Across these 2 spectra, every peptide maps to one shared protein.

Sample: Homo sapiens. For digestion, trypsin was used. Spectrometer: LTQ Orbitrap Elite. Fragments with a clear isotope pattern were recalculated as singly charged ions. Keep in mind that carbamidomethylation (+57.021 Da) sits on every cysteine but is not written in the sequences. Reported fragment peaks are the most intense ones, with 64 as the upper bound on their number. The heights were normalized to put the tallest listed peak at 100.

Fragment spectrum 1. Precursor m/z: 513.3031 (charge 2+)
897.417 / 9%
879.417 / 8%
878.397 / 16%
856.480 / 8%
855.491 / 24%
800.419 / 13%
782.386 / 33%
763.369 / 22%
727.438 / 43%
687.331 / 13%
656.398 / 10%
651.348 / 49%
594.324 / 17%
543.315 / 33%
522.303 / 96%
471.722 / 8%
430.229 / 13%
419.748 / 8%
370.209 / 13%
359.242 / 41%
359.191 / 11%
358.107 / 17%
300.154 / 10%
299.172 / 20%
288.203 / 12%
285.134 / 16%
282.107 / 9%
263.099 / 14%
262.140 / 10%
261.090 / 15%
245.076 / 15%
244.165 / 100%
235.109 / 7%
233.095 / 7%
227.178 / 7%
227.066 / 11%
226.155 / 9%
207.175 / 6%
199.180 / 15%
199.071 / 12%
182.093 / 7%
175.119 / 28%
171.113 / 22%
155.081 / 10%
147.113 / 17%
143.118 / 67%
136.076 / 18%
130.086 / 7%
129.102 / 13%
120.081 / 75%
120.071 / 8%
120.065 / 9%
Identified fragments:
147.113,y1 +K
244.165,y2 +P
359.191,y3 +D
430.229,y4 +A
543.315,y5 +I
656.398,y6 +I
727.438,y7 +A
855.491,y8 +Q
171.113,b2 +AV
299.172,b3 +Q
370.209,b4 +A
129.102,y1-H2O
130.086,y1-NH3
226.155,y2-H2O
143.118,a2
300.154,internal IAD
Sequence: AVQAIIADPK (very strong)

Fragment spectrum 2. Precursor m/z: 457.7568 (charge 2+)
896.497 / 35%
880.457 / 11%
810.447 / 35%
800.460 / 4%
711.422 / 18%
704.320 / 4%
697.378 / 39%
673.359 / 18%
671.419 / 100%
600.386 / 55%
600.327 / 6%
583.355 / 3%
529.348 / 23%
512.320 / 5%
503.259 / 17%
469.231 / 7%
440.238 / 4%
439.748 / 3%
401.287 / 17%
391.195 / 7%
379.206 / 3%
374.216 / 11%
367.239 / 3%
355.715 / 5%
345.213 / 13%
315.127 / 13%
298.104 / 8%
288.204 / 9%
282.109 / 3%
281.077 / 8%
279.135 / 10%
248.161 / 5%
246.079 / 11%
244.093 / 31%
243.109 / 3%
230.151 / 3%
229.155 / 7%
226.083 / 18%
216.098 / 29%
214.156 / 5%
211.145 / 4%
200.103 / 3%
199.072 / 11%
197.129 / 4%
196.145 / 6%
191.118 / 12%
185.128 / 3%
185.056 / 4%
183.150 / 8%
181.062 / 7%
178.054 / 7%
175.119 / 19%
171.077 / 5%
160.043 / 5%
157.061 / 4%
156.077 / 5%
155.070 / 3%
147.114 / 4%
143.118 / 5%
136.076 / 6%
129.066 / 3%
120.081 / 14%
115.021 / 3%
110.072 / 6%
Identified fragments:
175.119,y1 +R
288.204,y2 +L
401.287,y3 +I
529.348,y4 +Q
600.386,y5 +A
671.419,y6 +A
800.460,y7 +E
244.093,b2 +NE
315.127,b3 +A
512.320,y4-NH3
583.355,y5-NH3
226.083,b2-H2O
298.104,b3-NH3
216.098,a2
200.103,internal AQ
Sequence: NEAAQILR (very strong)

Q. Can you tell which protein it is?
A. RNA transcription, translation and transport factor protein (RTRAF, Q9Y224).

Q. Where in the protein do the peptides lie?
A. NEAAQILR (198-205), AVQAIIADPK (225-234).

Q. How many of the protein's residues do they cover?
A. 18 of 244 residues (7%).